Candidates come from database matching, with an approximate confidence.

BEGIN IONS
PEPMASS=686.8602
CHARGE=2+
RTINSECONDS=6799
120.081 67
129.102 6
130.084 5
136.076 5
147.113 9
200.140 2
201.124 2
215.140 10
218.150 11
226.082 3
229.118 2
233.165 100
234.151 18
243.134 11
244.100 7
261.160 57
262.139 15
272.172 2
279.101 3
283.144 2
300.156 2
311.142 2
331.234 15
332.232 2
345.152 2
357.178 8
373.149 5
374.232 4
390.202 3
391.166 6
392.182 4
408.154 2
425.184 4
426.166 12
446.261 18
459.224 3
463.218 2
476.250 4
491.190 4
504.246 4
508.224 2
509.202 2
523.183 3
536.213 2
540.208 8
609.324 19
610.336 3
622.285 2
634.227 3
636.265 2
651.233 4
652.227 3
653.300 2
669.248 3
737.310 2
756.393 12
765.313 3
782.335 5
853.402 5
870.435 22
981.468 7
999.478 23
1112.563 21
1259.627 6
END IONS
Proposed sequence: IFLENFYDLAK (confidence 99%)
Molecular formula: C67H97N13O18 | Calculated monoisotopic mass: 1371.7075 Da | Error: -1.2 ppm | Intensity explained: 79% | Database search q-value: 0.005 | Measured neutral mass: 1371.706 Da | Specificity: one end was not made by the enzyme | Order not fixed by the main ion series: none
Labelled peaks:
| m/z | ion |
|---|---|
| 120.08 | immonium F |
| 129.10 | y1-H2O |
| 136.08 | immonium Y |
| 147.11 | y1 |
| 200.14 | y2-H2O |
| 201.12 | y2-NH3 |
| 215.14 | int(LE-CO) |
| 218.15 | y2 |
| 229.12 | int(DL) |
| 233.17 | a2 |
| 243.13 | int(LE) |
| 261.16 | b2 |
| 283.14 | int(FY-CO) |
| 300.16 | int(DLA) |
| 311.14 | int(FY) |
| 331.23 | y3 |
| 357.18 | int(LEN) |
| 390.20 | int(FLE) |
| 392.18 | int(YDL) |
| 425.18 | int(NFY) |
| 426.17 | int(FYD) |
| 446.26 | y4 |
| 463.22 | int(YDLA) |
| 504.25 | int(FLEN) |
| 540.21 | int(NFYD) |
| 609.32 | y5 |
| 756.39 | y6 |
| 853.40 | y7-NH3 |
| 870.44 | y7 |
| 981.47 | y8-H2O |
| 999.48 | y8 |
| 1112.56 | y9 |
| 1259.63 | y10 |

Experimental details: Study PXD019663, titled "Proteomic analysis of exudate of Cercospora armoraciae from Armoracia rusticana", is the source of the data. Species: Cercospora armoraciae. Experimental condition: material: hyphal exudate droplets; medium: potato dextrose agar; time: 20 days growth. Proteins were cut into peptides with trypsin. MS instrument: Orbitrap Fusion Lumos.